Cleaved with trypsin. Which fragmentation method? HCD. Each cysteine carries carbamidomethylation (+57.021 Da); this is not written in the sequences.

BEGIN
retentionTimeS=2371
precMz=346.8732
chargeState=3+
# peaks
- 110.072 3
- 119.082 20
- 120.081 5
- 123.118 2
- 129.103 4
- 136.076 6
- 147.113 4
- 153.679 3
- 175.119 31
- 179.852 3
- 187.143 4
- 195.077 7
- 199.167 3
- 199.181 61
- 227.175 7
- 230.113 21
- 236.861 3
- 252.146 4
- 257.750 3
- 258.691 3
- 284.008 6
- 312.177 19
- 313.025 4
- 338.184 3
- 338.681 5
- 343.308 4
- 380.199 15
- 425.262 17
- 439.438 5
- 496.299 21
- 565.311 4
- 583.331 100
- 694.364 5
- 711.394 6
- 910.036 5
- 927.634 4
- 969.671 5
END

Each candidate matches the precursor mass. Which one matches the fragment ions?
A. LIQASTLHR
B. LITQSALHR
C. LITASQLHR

Choice B, LITQSALHR.

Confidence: 99%
Peak labels: {"y5": 583.331, "a2": 199.181, "y1": 175.119, "y4": 496.299, "int(TQ)": 230.113, "y2": 312.177, "y3": 425.262, "b2": 227.175, "y6": 711.394, "y6-NH3": 694.364, "immonium H": 110.072}